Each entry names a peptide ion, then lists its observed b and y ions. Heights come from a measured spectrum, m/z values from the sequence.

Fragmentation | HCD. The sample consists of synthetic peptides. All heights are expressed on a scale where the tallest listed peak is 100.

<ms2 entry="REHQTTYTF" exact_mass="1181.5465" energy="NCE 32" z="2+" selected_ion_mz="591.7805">
<mz>166.09 267.13 276.14 286.15 326.66 377.19 423.21 430.20 458.72 509.24 551.27 652.32 753.36 916.43 1017.47</mz>
<intensity>59 100 25 11 49 84 46 5 26 28 44 33 84 100 20</intensity>
<ion>"y1" "y2" "b4++" "b2" "b5++" "b6++" "b3" "y3" "b7++" "b8++" "b4" "b5" "b6" "b7" "b8"</ion>
</ms2>

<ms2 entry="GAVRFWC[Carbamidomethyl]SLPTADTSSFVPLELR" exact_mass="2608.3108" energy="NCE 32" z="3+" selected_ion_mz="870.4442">
<mz>175.12 228.13 288.20 314.19 359.20 384.24 417.25 439.21 482.73 531.30 539.27 627.38 673.84 717.38 718.38 726.45 731.35 766.90 781.87 823.44 825.39 873.52 877.41 960.55 964.45 1047.58 1077.53 1148.63 1263.66 1275.63 1276.65 1334.70 1346.67 1435.74 1461.69 1532.80</mz>
<intensity>7 3 18 6 2 4 5 1 4 3 3 100 1 9 4 35 1 11 3 1 1 29 10 40 23 39 95 19 20 5 3 10 4 5 6 17</intensity>
<ion>"y1" "b3" "y2" "y5++" "b6++" "b4" "y3" "b7++" "b8++" "b5" "b9++" "y5" "b12++" "b6" "y13++" "y6" "b13++" "y14++" "b14++" "y15++" "b15++" "y7" "b7" "y8" "b8" "y9" "b9" "y10" "y11" "b11" "y22++" "y12" "b12" "y13" "b13" "y14"</ion>
</ms2>

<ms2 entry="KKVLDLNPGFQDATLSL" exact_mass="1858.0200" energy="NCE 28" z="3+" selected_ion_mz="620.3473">
<mz>129.10 132.10 219.13 257.20 332.22 356.27 406.26 454.78 469.35 483.29 556.83 620.86 678.37 697.46 713.89 747.39 764.41 811.50 820.95 864.47 865.97 965.58 1048.53 1112.65</mz>
<intensity>12 48 100 6 4 7 7 1 3 4 4 9 10 6 15 4 31 15 27 16 4 1 2 1</intensity>
<ion>"b2++" "y1" "y2" "b2" "y3" "b3" "b7++" "b8++" "b4" "b9++" "b10++" "b11++" "b12++" "b6" "b13++" "y7" "b14++" "b7" "b15++" "b16++" "y16++" "b9" "y10" "b10"</ion>
</ms2>

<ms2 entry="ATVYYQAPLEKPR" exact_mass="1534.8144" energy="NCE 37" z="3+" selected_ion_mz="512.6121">
<mz>173.09 175.12 272.17 321.70 370.23 400.27 405.75 469.77 529.31 551.31 632.84 642.39 739.45 810.48 938.54 1101.61 1264.67</mz>
<intensity>21 4 13 2 24 17 9 2 13 6 4 11 100 51 22 10 1</intensity>
<ion>"b2" "y1" "y2" "y5++" "y6++" "y3" "y7++" "y8++" "y4" "y9++" "y10++" "y5" "y6" "y7" "y8" "y9" "y10"</ion>
</ms2>

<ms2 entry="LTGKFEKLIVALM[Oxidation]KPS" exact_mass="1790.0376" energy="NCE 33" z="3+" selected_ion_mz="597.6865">
<mz>106.05 203.10 215.14 296.16 331.20 331.68 381.21 400.26 402.73 437.76 459.28 478.23 515.82 547.32 558.35 565.35 591.32 600.87 657.41 662.35 676.37 696.40 760.45 761.42 788.96 804.46 839.48 874.51 917.55 987.59 1030.63 1129.70 1200.74 1313.82</mz>
<intensity>3 100 42 6 44 6 7 8 13 2 42 31 17 12 2 4 37 6 5 73 21 6 2 61 14 34 6 16 47 5 8 3 5 2</intensity>
<ion>"y1" "y2" "b2" "y5++" "y3" "y6++" "y7++" "b4" "b7++" "y8++" "b8++" "y4" "b9++" "b5" "y10++" "b10++" "y5" "b11++" "b12++" "y6" "b6" "y12++" "y13++" "y7" "y14++" "b7" "y15++" "y8" "b8" "y9" "b9" "b10" "b11" "b12"</ion>
</ms2>

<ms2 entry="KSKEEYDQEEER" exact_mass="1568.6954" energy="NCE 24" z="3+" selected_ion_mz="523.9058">
<mz>175.12 304.16 345.66 383.19 433.20 440.71 484.70 504.74 562.25 569.26 602.31 633.78 677.79 690.31 698.30 721.31 765.38 805.33 880.40 1008.46</mz>
<intensity>33 20 27 27 60 87 7 27 87 27 13 13 13 67 20 100 13 33 20 7</intensity>
<ion>"y1" "y2" "y5++" "b6++" "y3" "b7++" "y7++" "b8++" "y4" "b9++" "b5" "b10++" "y10++" "y5" "b11++" "y11++" "b6" "y6" "b7" "b8"</ion>
</ms2>

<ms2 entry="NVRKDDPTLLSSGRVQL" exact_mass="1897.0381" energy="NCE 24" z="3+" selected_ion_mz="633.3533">
<mz>132.10 364.69 463.74 520.28 572.35 576.82 585.85 620.34 659.38 663.85 728.37 746.42 859.50 972.58 1039.55</mz>
<intensity>21 14 21 50 29 50 21 14 36 7 36 100 43 14 7</intensity>
<ion>"y1" "b6++" "b8++" "b9++" "y5" "b10++" "y11++" "b11++" "y6" "b12++" "b6" "y7" "y8" "y9" "b9"</ion>
</ms2>

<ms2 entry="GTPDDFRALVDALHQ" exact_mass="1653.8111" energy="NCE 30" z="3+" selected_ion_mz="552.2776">
<mz>147.08 159.08 284.14 397.22 468.26 536.77 583.28 585.32 642.84 682.35 700.35 748.88</mz>
<intensity>24 25 35 4 11 2 13 29 27 5 49 100</intensity>
<ion>"y1" "b2" "y2" "y3" "y4" "b10++" "y5" "y10++" "y11++" "y6" "y12++" "y13++"</ion>
</ms2>